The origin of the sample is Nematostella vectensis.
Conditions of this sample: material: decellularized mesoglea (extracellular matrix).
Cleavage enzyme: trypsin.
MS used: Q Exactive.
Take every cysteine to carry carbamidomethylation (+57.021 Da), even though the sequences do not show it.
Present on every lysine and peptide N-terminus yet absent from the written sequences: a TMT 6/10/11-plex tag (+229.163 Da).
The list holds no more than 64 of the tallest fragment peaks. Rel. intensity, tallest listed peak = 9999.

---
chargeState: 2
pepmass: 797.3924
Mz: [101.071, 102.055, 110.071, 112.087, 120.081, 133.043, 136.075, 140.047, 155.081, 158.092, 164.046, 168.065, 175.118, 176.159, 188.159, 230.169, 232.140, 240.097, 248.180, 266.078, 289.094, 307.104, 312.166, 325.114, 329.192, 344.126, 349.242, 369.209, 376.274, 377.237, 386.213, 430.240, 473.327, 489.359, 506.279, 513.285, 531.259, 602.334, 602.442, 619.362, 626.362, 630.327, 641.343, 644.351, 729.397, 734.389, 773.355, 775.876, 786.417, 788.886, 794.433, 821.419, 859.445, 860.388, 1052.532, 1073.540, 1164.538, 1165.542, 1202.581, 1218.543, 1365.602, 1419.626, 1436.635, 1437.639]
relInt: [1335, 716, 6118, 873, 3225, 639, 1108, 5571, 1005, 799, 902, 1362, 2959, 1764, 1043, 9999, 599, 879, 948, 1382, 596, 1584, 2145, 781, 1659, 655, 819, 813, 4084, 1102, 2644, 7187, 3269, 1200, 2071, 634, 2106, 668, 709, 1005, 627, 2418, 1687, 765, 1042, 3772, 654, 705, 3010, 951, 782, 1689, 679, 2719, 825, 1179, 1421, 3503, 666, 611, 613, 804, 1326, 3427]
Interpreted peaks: tag ion 230.17; y4 430.24; b4 734.39; imm. F 120.08; y1 175.12; y8 860.39; y3-NH3 312.17; b2 506.28; b5 821.42; y3 329.19; b8 1164.54; b1 377.24; b3 619.36; imm. R-NH3 112.09; a1 349.24; y1-NH3 158.09; imm. E 102.06; PMD internal 344.13; y7 773.36; y2 232.14
Best match: FELDSPMDTPGR
Confidence: 99%
Mods: only the fixed ones
Elemental formula: C66[13C]4H109N16[15N]O23S
Theoretical neutral mass: 1592.7707 Da
From protein: ubiquitinyl hydrolase 1 (NEMVEDRAFT_v1g179827, A7RMM7)
Organism: Nematostella vectensis